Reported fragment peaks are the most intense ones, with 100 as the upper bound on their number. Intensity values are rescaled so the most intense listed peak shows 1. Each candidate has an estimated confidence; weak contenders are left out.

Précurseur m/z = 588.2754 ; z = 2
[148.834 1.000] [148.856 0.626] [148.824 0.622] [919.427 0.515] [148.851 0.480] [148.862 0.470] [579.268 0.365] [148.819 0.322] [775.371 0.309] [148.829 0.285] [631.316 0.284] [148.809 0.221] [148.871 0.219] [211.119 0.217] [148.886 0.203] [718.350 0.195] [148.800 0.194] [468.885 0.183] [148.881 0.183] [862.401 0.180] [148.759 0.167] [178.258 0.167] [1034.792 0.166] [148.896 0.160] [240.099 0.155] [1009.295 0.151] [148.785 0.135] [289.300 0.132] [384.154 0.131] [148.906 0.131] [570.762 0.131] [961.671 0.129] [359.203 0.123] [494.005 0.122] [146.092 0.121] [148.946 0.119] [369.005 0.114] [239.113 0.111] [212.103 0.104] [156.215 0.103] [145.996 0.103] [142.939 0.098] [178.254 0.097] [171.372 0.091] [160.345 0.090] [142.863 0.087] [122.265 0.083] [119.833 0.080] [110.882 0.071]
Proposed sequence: QQGSGSGQSPSR, probability 0.99
Molecular formula: C44H74N18O20
Calculated monoisotopic mass: 1174.5327 Da
Precursor mass error: +3.0 ppm
Share of listed intensity explained: 22%
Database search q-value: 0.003
Source protein: Hornerin (HRNR, Q86YZ3)
Organism: Homo sapiens
Fragment ions: b2-H2O+ (239.113); b2-NH3+ (240.099); y3+ (359.203); b4-NH3+ (384.154); prec-H2O++ (579.268); y6+ (631.316); y7+ (718.350); y8+ (775.371); y9+ (862.401); y10+ (919.427)

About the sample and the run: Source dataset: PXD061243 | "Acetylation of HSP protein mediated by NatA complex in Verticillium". The sample is from Verticillium dahliae. Mycelia ground in liquid nitrogen, lysed, GFP- or Flag-bead immunoprecipitation, glycine pH 2.8 elution, FASP digestion; 75-min DDA LC-MS/MS on an Orbitrap (Q Exactive HF-X). The enzyme used for digestion was trypsin. Acquired with HCD fragmentation.